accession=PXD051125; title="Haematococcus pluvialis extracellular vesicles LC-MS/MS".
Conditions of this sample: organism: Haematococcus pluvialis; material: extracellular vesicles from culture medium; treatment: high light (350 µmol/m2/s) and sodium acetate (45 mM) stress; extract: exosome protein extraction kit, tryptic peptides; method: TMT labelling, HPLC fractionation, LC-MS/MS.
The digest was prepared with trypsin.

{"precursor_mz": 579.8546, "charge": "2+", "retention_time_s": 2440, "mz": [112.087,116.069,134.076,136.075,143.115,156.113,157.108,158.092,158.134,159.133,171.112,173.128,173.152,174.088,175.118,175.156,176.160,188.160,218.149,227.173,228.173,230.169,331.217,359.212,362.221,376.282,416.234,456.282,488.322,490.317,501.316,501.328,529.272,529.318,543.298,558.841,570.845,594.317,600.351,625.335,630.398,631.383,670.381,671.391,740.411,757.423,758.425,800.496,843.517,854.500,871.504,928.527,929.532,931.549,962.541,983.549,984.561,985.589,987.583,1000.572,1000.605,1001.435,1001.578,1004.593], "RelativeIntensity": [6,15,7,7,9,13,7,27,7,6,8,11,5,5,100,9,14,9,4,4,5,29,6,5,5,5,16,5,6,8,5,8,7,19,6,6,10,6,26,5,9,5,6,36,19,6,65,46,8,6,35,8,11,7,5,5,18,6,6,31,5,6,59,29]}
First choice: [+229.1629]-EGLAASLLR
Confidence in the match: 0.99
PTMs: a TMT 6/10/11-plex tag on the N-terminus; Formula: C48[13C]4H92N13[15N]O15; Mass error: -2.1 ppm; Explained intensity: 55%; Backbone bonds with an ion: 8 of 8; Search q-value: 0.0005; Precursor neutral mass: 1157.695 Da
Explained peaks: 112.09 immonium R-NH3, 157.11 y1-H2O, 158.09 y1-NH3, 171.11 int GL, 175.12 y1, 227.17 int LL, 230.17 cleaved tag, 331.22 a1, 359.21 b1, 416.23 b2, 488.32 y4, 501.33 a3, 529.32 b3, 570.85 precursor-H2O 2+, 600.35 b4, 630.40 y6, 671.39 b5, 740.41 b6-H2O, 758.43 b6, 800.50 y8, 843.52 a7, 871.50 b7